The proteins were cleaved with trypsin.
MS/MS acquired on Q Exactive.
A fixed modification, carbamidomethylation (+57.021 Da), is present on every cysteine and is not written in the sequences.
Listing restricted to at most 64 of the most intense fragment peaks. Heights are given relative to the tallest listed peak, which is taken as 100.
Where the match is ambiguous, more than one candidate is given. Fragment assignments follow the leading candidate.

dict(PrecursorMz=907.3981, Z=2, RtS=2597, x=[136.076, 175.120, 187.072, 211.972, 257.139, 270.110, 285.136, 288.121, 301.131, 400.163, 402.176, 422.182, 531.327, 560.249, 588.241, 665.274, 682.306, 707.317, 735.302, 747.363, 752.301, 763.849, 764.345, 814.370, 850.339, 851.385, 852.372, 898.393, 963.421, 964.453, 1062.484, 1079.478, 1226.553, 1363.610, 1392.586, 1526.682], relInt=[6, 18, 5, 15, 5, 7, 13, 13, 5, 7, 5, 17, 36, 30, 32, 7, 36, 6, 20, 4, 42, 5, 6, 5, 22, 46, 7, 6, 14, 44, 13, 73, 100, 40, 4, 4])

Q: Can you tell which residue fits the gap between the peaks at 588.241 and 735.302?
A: The gap amounts to 147.061; the matching residue is phenylalanine (F) at residue mass 147.068.

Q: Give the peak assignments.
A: {"1226.553": "y(10)+", "1079.478": "y(9)+", "964.453": "y(8)+", "752.301": "y(6)+", "1363.610": "y(11)+", "682.306": "y(11)++", "588.241": "b(5)+", "560.249": "a(5)+", "850.339": "b(7)+", "735.302": "b(6)+", "175.120": "y(1)+", "422.182": "y(3)+", "963.421": "b(8)+", "288.121": "b(3)+", "285.136": "internal-HF", "1062.484": "b(9)+", "665.274": "y(5)+", "270.110": "b(3)-H2O+", "400.163": "internal-HFD", "764.345": "y(12)++ isotope", "707.317": "a(6)+", "898.393": "precursor-H2O++", "136.076": "Imm-Y", "301.131": "internal-YH", "814.370": "y(13)++", "763.849": "y(12)++", "402.176": "internal-TYH", "187.072": "b(2)+", "257.139": "internal-HF-CO", "1392.586": "b(12)+", "1526.682": "y(12)+"}

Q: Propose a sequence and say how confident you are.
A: GETYHFDIVSNESCR
Conf.: 0.99